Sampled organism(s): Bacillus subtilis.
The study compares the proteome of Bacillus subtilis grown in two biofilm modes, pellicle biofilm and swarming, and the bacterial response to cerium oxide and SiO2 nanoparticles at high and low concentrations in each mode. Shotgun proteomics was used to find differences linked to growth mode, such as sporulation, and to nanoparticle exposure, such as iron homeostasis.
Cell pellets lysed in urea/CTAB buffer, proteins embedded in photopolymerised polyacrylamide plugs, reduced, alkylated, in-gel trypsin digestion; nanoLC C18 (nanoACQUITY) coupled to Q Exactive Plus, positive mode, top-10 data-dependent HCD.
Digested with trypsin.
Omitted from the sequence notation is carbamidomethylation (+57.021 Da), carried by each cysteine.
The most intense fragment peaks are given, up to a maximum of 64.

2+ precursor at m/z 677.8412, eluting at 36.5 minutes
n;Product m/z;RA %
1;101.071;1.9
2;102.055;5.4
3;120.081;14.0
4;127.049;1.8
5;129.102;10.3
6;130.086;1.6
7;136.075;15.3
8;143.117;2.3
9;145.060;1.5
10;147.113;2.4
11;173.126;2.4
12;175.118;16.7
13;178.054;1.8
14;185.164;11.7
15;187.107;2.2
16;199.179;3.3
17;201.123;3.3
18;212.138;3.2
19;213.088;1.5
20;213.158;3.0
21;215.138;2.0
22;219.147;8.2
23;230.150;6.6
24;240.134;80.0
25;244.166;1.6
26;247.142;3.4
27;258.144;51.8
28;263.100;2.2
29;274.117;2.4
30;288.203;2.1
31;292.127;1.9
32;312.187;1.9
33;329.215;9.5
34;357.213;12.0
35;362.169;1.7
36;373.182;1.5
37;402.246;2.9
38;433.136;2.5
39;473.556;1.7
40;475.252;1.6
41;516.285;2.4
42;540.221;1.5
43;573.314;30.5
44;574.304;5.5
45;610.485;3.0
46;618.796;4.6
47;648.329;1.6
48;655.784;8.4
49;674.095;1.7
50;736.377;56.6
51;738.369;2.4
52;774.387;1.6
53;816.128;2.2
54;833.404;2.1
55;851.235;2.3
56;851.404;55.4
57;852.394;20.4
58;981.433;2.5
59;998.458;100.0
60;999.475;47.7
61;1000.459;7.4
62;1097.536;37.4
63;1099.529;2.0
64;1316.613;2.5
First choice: GSIVFDYGNNIR
How sure: 0.99
Molecular formula: C60H91N17O19
Theoretical neutral mass: 1353.6677 Da
Mass error: +0.1 ppm
Share of listed intensity explained: 76%
Bond coverage: 10 of 11
Organism: Bacillus subtilis
Precursor neutral mass: 1353.668 Da
Stretches of unproven order: G1-S2
Peaks accounted for: 175.12 is y1, 288.20 is y2, 402.25 is y3, 516.29 is y4, 573.31 is y5, 736.38 is y6, 851.40 is y7, 998.46 is y8, 1097.54 is y9, 145.06 is b2, 258.14 is b3, 357.21 is b4, 833.40 is y7-H2O, 981.43 is y8-NH3, 127.05 is b2-H2O, 240.13 is b3-H2O, 230.15 is a3, 329.22 is a4, 185.16 is int IV-CO, 201.12 is int SI, 213.16 is int IV, 219.15 is int VF-CO, 247.14 is int VF, 263.10 is int FD, 362.17 is int VFD, 475.25 is int IVFD, 120.08 is immonium F, 136.08 is immonium Y